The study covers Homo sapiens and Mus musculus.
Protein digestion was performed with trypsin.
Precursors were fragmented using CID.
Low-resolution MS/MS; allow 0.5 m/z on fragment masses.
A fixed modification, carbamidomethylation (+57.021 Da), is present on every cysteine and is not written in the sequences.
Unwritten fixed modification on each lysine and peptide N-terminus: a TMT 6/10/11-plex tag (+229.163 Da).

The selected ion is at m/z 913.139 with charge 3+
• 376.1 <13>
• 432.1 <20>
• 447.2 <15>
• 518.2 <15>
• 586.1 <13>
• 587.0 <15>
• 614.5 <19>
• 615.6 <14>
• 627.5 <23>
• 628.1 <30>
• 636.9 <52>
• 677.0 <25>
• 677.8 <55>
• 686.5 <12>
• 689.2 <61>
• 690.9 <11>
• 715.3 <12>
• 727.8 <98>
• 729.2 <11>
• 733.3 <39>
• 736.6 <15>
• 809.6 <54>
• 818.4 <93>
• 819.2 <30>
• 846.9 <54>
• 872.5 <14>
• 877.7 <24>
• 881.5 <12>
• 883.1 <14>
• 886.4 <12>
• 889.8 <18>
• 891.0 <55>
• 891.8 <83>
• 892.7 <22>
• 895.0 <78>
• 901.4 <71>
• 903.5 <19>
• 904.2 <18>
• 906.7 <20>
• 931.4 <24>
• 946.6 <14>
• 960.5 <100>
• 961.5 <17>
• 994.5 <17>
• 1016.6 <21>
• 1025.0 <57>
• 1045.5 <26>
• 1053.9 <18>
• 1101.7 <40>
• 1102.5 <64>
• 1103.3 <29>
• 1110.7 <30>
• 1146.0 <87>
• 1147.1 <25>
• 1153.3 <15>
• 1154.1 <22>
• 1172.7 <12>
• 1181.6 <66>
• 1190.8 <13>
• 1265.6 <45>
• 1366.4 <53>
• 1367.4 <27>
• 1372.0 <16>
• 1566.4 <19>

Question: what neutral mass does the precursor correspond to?
The m/z less the proton mass (1.00728), all multiplied by 3, is 2736.395 Da.

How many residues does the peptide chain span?
22 residues long.

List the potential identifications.
SDVSDISTHTVTYGNIEGNAAK
Posterior probability: 0.99

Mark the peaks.
m/z 376.1: y1
m/z 432.1: b2
m/z 447.2: y2
m/z 518.2: y3
m/z 586.1: b9^2
m/z 636.9: b10^2
m/z 686.5: b11^2
m/z 689.2: y5
m/z 715.3: b5-H2O
m/z 727.8: b12-H2O^2
m/z 733.3: b5 or y12^2
m/z 736.6: y19^3 or b12^2
m/z 809.6: b13-H2O^2
m/z 818.4: y6
m/z 819.2: y6 M+1
m/z 846.9: b14^2
m/z 895.0: b15-H2O^2
m/z 931.4: y7
m/z 946.6: y16^2
m/z 960.5: b16^2
m/z 1025.0: b17^2
m/z 1045.5: y8
m/z 1053.9: b18^2
m/z 1102.5: y9
m/z 1103.3: y9 M+1
m/z 1110.7: b19^2
m/z 1146.0: b20^2
m/z 1172.7: b21-H2O^2
m/z 1181.6: b21^2
m/z 1265.6: y10
m/z 1366.4: y11
m/z 1367.4: y11 M+1

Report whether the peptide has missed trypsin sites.
Zero.

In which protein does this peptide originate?
Glutamate receptor ionotropic, NMDA 2B (GRIN2B, Q13224, Homo sapiens), residues 1058 to 1079 (other genes whose proteins hold it: 1).